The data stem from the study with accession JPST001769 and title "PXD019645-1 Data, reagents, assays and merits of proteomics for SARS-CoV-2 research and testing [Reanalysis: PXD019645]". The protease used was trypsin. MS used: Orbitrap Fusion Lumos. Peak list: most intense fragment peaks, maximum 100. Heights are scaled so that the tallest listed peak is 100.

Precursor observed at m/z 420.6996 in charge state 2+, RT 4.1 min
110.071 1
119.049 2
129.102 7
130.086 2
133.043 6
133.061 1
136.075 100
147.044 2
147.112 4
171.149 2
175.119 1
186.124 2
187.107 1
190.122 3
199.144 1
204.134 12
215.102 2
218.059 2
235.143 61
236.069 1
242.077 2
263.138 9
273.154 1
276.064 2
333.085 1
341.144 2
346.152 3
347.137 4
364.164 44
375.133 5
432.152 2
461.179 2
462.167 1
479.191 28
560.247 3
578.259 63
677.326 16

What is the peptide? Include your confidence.
YVVDC[+57.0215]GK (prob. 99%)

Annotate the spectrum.
y1-H2O: 129.102
y1-NH3: 130.086
immonium C(cam): 133.043
immonium Y: 136.075
y1: 147.112
internal VV-CO: 171.149
y2-H2O: 186.124
y2-NH3: 187.107
internal VV: 199.144
y2: 204.134
internal VD: 215.102
internal C[+57.0215]G: 218.059
a2: 235.143
b2: 263.138
internal DC[+57.0215]: 276.064
internal DC[+57.0215]G: 333.085
y3-H2O: 346.152
y3-NH3: 347.137
y3: 364.164
internal VDC[+57.0215]: 375.133
internal VDC[+57.0215]G: 432.152
y4-H2O: 461.179
y4-NH3: 462.167
y4: 479.191
y5-H2O: 560.247
y5: 578.259
y6: 677.326